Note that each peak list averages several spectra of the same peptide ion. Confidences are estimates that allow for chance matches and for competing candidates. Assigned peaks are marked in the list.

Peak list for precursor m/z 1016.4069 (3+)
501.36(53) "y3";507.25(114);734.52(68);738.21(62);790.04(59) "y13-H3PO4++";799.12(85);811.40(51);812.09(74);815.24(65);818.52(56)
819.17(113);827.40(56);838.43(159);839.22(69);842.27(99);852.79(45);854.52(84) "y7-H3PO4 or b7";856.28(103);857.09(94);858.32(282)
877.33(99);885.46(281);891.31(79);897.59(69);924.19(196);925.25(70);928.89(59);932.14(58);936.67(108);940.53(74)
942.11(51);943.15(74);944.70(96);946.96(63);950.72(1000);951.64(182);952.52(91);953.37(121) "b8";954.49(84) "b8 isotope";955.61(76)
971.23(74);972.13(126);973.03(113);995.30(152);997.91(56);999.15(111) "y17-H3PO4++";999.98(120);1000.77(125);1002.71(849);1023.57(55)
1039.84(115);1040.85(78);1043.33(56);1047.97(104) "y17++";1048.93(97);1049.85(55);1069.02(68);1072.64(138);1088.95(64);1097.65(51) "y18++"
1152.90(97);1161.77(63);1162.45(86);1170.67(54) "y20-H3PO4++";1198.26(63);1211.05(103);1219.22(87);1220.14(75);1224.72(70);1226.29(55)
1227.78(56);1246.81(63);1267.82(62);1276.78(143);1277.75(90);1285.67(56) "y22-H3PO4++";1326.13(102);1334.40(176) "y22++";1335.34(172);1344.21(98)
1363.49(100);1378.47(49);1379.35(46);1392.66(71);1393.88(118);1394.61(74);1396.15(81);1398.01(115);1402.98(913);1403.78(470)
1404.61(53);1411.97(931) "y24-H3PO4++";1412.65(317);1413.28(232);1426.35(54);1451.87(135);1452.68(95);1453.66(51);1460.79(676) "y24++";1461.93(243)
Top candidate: [Dimethyl]-VHDDDEDVSSEDENETHNS[Phospho]NAVYYK[Dimethyl]
Confidence: likely
Other possibilities: [Dimethyl]-VHDDDEDVSS[Phospho]EDENETHNSNAVYYK[Dimethyl] [unlikely]; [Dimethyl]-VHDDDEDVSSEDENET[Phospho]HNSNAVYYK[Dimethyl] [unlikely]; [Dimethyl]-VHDDDEDVS[Phospho]SEDENETHNSNAVYYK[Dimethyl] [unlikely]
Source protein: Nitrate reductase [NADH] 2 (NIA2, P11035) | Residues: 54-78

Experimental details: The sample was obtained from Arabidopsis thaliana. The fragments were produced by CID. Expect fragment mass errors of up to 0.5 m/z.